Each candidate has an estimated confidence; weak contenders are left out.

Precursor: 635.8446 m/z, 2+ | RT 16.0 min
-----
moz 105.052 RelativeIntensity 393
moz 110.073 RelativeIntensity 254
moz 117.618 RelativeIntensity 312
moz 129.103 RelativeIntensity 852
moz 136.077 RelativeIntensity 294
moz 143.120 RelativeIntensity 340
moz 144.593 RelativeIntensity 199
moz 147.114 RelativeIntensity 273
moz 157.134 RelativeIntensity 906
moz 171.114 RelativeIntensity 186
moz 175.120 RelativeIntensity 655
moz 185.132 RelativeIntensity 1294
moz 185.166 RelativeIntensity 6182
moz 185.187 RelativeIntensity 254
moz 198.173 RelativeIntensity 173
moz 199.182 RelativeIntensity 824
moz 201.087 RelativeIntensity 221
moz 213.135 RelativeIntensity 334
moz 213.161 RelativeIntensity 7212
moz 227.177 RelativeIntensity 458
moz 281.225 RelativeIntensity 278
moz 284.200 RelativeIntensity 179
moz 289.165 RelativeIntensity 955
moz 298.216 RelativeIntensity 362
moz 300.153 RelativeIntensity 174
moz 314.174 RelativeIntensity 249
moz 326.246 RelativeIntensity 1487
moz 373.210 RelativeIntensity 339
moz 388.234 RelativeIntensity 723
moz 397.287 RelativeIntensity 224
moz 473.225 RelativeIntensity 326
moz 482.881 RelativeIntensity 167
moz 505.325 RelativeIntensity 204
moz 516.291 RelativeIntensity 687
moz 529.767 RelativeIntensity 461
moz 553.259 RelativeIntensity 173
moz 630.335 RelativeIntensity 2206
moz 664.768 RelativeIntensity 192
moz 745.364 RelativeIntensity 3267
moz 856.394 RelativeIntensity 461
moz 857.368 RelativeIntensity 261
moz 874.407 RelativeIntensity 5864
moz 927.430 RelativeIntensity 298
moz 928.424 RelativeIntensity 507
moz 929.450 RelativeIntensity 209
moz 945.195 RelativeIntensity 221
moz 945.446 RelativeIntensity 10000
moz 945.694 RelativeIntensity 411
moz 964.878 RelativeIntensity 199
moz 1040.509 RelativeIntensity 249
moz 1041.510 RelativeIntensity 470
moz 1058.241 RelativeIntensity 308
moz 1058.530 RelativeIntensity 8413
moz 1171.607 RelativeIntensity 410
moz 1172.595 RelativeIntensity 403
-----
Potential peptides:
* VLLAEDNQVNR [very strong, 99%]
Modified residues: none | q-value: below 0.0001 | Protein match: Sensory/regulatory protein RpfC (C3Y92_08115, A0A4P6HJY6) | Observed mass: 1269.675 Da | Order not shown by the fragments: none
Fragment matches: 175.120 [y1]; 289.165 [y2]; 388.234 [y3]; 516.291 [y4]; 630.335 [y5]; 745.364 [y6]; 874.407 [y7]; 945.446 [y8]; 473.225 [y8++]; 1058.530 [y9]; 529.767 [y9++]; 1171.607 [y10]; 213.161 [b2]; 326.246 [b3]; 397.287 [b4]; 856.394 [y7-H2O]; 927.430 [y8-H2O]; 928.424 [y8-NH3]; 1041.510 [y9-NH3]; 185.166 [a2]; 199.182 [int. LL-CO]; 201.087 [int. AE]; 227.177 [int. LL]; 298.216 [int. LLA]; 314.174 [int. LAE]

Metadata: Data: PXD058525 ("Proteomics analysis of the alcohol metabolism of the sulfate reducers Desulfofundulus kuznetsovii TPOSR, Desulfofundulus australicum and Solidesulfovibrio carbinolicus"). Peptides were generated by digestion with trypsin. The fragmentation method was HCD, and the measurements were made on Orbitrap Exploris 480.